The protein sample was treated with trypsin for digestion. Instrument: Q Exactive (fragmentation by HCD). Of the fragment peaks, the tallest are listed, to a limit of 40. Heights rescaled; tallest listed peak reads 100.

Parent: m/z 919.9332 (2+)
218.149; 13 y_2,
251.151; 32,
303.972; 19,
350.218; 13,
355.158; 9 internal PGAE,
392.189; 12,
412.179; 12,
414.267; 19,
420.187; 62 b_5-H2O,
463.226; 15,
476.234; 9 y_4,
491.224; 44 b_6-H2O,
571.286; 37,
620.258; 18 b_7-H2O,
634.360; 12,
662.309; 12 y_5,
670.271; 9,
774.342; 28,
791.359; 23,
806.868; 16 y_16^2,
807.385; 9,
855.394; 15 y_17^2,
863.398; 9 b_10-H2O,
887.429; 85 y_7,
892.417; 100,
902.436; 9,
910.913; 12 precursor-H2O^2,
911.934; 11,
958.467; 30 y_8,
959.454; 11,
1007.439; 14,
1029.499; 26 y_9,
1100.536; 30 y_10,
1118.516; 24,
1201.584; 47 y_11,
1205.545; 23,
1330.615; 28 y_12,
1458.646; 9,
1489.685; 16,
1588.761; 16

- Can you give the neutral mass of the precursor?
  The m/z less the proton mass (1.00728), all multiplied by 2, is 1837.852 Da.

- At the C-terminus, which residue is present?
  Lysine [K].

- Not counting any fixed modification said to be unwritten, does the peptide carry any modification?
  Negative.

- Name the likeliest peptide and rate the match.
    EPGPGAETAAAPQWEEAK (almost certain)

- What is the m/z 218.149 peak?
  The ion at m/z 218.149 is y_2, corresponding to the last 2 residues (AK), charge 1+.